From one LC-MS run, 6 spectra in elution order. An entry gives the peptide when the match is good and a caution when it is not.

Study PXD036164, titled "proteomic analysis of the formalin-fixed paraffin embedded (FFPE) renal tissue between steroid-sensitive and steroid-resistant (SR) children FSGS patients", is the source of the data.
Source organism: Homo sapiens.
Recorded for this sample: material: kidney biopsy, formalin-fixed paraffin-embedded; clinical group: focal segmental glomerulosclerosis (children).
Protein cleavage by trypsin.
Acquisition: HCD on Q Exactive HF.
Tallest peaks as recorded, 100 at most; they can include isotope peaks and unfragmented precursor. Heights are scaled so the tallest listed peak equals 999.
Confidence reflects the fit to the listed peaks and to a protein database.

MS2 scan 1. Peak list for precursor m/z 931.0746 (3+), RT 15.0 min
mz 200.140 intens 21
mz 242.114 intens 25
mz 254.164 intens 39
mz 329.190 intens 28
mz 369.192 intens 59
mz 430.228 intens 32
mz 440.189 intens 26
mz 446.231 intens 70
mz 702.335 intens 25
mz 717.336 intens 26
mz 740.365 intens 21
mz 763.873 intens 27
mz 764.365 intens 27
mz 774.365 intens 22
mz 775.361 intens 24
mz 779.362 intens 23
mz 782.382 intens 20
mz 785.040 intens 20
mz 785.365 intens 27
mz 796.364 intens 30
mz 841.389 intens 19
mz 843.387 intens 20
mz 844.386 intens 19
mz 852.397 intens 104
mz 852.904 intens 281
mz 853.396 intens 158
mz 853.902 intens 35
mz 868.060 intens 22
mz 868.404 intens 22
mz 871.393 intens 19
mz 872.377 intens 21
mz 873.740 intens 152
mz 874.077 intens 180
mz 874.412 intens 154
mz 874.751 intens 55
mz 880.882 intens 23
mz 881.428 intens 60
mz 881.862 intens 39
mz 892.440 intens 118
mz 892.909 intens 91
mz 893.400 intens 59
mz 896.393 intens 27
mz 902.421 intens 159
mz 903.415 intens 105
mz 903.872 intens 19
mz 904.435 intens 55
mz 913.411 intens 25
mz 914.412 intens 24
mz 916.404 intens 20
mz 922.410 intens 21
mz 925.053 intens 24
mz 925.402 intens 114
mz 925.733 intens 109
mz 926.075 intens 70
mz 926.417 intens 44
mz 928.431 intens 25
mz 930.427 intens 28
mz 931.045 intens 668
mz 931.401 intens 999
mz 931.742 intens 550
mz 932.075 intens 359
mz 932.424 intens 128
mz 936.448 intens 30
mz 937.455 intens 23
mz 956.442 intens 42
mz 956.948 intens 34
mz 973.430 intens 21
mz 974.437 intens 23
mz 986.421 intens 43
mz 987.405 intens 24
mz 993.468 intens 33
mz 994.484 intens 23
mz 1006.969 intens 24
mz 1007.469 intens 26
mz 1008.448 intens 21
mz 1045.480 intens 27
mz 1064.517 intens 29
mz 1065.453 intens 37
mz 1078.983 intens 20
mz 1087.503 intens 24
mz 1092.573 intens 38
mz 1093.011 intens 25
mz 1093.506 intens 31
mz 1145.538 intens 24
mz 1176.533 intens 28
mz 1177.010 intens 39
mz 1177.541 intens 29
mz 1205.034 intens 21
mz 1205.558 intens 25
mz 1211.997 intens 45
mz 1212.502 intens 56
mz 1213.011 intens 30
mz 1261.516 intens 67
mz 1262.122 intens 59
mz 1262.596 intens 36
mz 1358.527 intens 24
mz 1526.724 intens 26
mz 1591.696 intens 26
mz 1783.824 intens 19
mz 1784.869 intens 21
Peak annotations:
ion	m/z
b2	254.164
b3	369.192
y12^2+	717.336
a8	843.387
a8 M+1	844.386
b8	871.393
y8	902.421
prec-H2O^3+	925.053
prec-NH3^3+	925.402
prec-NH3^3+ M+1	925.733
prec-NH3^3+ M+2	926.075
prec-NH3^3+ M+3	926.417
b9	986.421
b19^2+	1078.983
y21^2+	1211.997
y21^2+ M+1	1212.502
y21^2+ M+2	1213.011
b12	1358.527
Putative peptide: RPDGEGC[Carbamidomethyl]VDENEC[Carbamidomethyl]QTK[Methyl]PGIC[Carbamidomethyl]ENGR - 40%

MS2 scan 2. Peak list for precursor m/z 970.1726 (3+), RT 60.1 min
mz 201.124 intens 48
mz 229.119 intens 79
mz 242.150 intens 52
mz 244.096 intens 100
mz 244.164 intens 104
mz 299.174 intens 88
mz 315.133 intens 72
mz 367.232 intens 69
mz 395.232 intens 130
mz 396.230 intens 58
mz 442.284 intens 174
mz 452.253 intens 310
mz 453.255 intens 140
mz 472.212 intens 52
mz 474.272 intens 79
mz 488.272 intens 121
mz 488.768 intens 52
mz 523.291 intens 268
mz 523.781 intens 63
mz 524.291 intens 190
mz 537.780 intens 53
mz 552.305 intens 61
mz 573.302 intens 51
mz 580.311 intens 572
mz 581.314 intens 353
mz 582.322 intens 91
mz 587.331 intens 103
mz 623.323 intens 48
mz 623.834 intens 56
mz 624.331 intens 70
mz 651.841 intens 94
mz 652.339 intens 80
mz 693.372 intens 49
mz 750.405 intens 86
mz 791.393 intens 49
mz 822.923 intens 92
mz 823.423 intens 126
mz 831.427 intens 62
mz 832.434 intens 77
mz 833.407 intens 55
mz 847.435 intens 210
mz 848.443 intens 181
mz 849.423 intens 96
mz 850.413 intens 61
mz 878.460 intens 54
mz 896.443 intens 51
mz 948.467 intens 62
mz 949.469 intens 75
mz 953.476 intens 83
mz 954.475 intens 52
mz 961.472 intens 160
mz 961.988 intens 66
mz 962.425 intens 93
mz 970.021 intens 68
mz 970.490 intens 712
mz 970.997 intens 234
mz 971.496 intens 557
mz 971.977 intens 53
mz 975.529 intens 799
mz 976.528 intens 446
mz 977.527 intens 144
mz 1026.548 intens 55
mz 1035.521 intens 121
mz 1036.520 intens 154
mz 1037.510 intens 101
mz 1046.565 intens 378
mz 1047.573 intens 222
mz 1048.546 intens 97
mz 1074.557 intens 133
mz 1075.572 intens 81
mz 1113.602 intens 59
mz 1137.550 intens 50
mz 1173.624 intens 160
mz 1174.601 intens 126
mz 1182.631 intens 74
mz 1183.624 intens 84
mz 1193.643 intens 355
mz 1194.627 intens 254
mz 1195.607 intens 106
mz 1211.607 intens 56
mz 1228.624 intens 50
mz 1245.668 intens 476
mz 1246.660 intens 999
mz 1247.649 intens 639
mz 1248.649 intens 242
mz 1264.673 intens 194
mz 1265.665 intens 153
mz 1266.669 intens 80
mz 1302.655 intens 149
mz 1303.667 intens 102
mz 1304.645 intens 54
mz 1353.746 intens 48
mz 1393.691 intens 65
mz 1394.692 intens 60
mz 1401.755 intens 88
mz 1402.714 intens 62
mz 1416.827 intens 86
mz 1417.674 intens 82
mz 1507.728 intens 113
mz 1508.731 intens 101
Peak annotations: none
Putative peptide: unassigned

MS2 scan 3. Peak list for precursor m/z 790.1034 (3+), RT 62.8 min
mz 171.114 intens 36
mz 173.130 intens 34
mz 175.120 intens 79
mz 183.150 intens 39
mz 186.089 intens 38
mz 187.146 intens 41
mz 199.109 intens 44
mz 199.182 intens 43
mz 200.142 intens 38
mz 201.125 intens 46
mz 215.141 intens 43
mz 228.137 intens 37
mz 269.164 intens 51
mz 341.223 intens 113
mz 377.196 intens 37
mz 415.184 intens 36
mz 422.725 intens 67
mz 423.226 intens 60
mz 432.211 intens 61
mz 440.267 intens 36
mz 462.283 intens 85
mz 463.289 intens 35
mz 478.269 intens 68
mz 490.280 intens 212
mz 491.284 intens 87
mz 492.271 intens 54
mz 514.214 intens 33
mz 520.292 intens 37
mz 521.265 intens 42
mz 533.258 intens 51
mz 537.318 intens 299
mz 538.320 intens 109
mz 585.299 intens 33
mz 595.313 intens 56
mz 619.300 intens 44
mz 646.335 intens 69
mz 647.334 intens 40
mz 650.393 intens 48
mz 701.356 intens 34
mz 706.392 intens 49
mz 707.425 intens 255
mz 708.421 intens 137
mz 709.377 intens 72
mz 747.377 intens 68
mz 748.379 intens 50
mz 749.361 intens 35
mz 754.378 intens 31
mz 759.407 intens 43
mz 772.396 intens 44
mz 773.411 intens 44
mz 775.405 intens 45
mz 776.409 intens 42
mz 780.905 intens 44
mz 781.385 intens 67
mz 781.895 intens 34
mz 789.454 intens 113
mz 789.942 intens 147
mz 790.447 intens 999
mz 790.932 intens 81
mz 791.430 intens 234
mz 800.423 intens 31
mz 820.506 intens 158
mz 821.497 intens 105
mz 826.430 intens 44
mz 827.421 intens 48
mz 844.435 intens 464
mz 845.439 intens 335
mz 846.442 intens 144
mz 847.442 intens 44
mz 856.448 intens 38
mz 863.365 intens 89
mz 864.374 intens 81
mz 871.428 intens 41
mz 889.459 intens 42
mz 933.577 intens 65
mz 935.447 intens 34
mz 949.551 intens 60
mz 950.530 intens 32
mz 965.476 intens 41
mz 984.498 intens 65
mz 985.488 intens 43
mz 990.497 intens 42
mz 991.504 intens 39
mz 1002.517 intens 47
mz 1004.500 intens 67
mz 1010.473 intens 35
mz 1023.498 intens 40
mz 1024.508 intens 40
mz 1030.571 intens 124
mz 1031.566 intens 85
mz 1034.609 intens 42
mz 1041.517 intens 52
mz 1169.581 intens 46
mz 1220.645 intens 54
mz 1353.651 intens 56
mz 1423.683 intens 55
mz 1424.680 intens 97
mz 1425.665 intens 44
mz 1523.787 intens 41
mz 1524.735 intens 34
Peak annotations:
ion	m/z
y1	175.120
y5^2+	269.164
y4	440.267
y5-NH3	520.292
b10-H2O^2+	521.265
y5	537.318
y5 M+1	538.320
b11-H2O^2+	585.299
y6	650.393
y7	707.425
y8	820.506
y9	933.577
b9-H2O	984.498
b9-NH3	985.488
b9	1002.517
b10-H2O	1041.517
b11-H2O	1169.581
Putative peptide: EM[Oxidation]AGDNK[Methyl]LLGQFTLIGIPPAPR - 30%; EM[Oxidation]AGD[Methyl]NKLLGQFTLIGIPPAPR - 10%

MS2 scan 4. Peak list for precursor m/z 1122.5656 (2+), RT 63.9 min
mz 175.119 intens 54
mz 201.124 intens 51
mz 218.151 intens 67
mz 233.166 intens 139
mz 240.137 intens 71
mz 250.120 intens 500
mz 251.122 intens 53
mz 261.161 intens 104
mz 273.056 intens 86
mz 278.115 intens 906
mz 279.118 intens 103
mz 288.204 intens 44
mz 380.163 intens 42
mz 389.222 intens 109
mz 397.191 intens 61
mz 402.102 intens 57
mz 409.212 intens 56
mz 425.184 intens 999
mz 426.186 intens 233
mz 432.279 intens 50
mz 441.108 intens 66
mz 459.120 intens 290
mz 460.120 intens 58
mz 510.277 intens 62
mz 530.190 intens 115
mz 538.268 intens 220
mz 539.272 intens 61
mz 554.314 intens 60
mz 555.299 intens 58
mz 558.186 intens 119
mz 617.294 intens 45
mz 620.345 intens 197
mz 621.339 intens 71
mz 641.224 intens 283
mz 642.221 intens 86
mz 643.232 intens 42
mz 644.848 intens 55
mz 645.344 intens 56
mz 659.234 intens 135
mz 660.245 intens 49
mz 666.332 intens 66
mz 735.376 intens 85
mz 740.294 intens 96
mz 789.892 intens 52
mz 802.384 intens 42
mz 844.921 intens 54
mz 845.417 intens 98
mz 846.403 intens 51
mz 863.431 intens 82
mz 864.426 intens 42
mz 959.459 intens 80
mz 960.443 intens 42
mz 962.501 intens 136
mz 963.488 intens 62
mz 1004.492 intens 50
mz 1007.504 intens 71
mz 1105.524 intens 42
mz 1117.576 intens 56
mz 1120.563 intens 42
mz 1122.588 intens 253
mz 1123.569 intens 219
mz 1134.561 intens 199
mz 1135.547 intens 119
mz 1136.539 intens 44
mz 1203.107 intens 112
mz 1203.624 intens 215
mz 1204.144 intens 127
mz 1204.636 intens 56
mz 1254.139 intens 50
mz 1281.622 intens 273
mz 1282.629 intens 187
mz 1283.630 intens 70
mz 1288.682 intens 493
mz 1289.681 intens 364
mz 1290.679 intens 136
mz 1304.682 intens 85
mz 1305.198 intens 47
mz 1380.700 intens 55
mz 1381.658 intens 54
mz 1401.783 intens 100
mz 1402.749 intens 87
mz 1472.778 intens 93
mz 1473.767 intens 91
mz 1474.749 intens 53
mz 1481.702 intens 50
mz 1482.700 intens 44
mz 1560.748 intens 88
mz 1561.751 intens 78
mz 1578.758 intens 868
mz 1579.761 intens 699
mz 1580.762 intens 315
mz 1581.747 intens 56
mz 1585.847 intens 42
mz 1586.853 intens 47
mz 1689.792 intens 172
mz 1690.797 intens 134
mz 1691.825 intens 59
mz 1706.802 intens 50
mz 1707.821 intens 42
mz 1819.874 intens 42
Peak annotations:
ion	m/z
y2-NH3	201.124
y2	218.151
internal-FI-CO	233.166
a2	250.120
a2 M+1	251.122
internal-FI	261.161
b2	278.115
b2 M+1	279.118
internal-FIQ	389.222
a3	397.191
b3	425.184
b3 M+1	426.186
y4	432.279
a4	510.277
b4	538.268
b4 M+1	539.272
internal-PTVFGD	617.294
y6	620.345
b5	666.332
y7	735.376
y15^2+	789.892
y16-H2O^2+	844.921
y8-H2O	845.417
b7-H2O	846.403
y8	863.431
y9	962.501
b8	963.488
y11	1134.561
y12	1281.622
y12 M+1	1282.629
y12 M+2	1283.630
y13	1380.700
b12	1381.658
y14	1481.702
y14 M+1	1482.700
y15-H2O	1560.748
y15-H2O M+1	1561.751
y15	1578.758
y15 M+1	1579.761
y15 M+2	1580.762
y16-NH3	1689.792
y16-NH3 M+1	1690.797
Putative peptide: [Carbamidomethyl]-GYFIQPTVFGDVQDGMTIAK - 75%

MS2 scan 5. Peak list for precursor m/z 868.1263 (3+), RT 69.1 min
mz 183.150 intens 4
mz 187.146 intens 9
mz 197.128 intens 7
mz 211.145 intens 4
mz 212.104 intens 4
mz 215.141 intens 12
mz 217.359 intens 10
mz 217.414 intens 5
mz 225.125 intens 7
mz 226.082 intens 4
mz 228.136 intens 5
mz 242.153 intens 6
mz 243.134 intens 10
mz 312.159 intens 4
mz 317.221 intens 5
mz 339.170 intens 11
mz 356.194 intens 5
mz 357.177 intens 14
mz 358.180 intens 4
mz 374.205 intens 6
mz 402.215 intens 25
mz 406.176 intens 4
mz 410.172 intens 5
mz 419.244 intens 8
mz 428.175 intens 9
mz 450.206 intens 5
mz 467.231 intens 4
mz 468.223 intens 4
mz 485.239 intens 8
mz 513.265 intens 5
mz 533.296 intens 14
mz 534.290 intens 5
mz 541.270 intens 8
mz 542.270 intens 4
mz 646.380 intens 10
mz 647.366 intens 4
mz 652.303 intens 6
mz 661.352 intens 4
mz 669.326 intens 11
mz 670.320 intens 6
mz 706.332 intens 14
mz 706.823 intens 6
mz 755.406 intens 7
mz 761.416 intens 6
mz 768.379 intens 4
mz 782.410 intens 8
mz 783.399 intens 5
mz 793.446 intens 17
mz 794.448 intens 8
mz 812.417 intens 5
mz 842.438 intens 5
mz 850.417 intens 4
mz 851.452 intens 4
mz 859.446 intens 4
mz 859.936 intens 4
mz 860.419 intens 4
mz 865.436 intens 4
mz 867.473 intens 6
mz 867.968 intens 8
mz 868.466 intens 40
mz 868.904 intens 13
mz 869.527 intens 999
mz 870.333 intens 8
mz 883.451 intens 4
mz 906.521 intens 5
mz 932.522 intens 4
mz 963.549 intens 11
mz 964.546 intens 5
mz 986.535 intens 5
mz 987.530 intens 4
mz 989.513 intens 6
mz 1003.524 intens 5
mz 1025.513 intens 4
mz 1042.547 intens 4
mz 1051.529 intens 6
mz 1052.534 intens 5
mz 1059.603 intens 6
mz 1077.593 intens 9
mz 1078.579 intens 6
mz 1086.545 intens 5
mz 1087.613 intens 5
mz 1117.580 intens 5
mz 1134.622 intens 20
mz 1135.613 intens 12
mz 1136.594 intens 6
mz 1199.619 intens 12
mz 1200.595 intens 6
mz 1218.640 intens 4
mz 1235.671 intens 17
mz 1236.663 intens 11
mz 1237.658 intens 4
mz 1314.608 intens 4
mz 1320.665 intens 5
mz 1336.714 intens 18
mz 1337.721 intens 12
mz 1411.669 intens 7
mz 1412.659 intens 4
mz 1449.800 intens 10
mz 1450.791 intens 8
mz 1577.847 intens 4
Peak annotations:
ion	m/z
a2	215.141
b2-H2O	225.125
b2	243.134
y3	317.221
b3-H2O	339.170
internal-LNQ	356.194
b3	357.177
b3 M+1	358.180
b4-H2O	467.231
b4	485.239
y5	533.296
y6	646.380
internal-PDSQLQ	669.326
y7	793.446
y7 M+1	794.448
y8	906.521
y9	963.549
y9 M+1	964.546
y10-H2O	1059.603
y10	1077.593
y11-NH3	1117.580
y11	1134.622
y12-NH3	1218.640
y12	1235.671
y13	1336.714
y13 M+1	1337.721
y14	1449.800
y15	1577.847
Putative peptide: [Formyl]-TLNQPDSQLQLTTGNGLFLSEGLK - 80%

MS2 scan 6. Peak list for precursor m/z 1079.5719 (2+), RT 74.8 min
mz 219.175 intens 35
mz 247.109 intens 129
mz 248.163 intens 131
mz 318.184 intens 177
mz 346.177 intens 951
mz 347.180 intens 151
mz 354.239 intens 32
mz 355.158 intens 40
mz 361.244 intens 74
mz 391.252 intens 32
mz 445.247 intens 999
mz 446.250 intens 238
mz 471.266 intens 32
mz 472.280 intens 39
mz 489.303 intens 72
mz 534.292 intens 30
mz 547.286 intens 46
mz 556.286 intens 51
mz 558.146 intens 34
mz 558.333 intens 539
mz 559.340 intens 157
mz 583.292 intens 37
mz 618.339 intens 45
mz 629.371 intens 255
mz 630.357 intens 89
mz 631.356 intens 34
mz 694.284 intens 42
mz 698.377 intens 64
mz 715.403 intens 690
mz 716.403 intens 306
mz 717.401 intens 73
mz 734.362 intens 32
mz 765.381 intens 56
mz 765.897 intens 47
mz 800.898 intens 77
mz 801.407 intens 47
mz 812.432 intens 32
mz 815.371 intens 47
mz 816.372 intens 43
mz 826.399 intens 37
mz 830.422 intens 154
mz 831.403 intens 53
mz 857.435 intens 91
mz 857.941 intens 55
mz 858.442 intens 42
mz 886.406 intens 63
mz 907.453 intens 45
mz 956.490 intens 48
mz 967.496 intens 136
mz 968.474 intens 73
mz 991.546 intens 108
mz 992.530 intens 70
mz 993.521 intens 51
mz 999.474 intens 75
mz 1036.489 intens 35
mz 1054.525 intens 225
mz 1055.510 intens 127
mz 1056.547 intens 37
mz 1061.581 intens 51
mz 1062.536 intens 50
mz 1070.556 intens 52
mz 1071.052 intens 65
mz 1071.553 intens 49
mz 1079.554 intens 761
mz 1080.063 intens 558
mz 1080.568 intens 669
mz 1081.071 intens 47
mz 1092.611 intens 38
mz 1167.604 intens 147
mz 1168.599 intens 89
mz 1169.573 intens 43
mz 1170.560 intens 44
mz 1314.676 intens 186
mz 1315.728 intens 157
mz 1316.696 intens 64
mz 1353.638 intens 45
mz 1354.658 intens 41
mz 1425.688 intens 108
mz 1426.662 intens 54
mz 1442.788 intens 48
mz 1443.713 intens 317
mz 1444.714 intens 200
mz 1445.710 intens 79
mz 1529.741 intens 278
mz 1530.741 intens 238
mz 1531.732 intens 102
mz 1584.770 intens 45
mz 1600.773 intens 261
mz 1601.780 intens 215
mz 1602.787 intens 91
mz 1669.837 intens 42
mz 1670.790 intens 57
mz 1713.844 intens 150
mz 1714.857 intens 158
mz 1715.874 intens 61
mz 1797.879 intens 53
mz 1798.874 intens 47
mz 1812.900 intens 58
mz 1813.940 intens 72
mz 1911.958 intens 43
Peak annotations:
ion	m/z
b2	247.109
y2	248.163
a3	318.184
b3	346.177
b3 M+1	347.180
y3	361.244
b4	445.247
b4 M+1	446.250
y4-NH3	472.280
y4	489.303
b5	558.333
b5 M+1	559.340
y5	618.339
b6	629.371
b7-H2O	698.377
y6	715.403
y6 M+1	716.403
y6 M+2	717.401
y13^2+	765.381
y14^2+	800.898
y14^2+ M+1	801.407
b15-H2O^2+	826.399
y7	830.422
y15^2+	857.435
y15^2+ M+1	857.941
y15^2+ M+2	858.442
y8	967.496
b9	991.546
y9-H2O	1036.489
y9	1054.525
prec-H2O^2+	1070.556
prec-H2O^2+ M+1	1071.052
prec-H2O^2+ M+2	1071.553
y10	1167.604
y10 M+1	1168.599
y11	1314.676
b13-H2O	1425.688
b13	1443.713
b13 M+1	1444.714
b13 M+2	1445.710
y13	1529.741
y13 M+1	1530.741
y13 M+2	1531.732
y14	1600.773
y14 M+1	1601.780
y14 M+2	1602.787
b15	1669.837
b16	1797.879
b16 M+1	1798.874
Putative peptide: [Formyl]-AFVVLASQFLSHDPEQLTK - 90%
Error: +8.6 ppm
Source protein: Acyl-coenzyme A synthetase ACSM2A, mitochondrial (ACSM2A, Q08AH3)
Order taken from the database: A1-F2, S7-Q8, T18-K19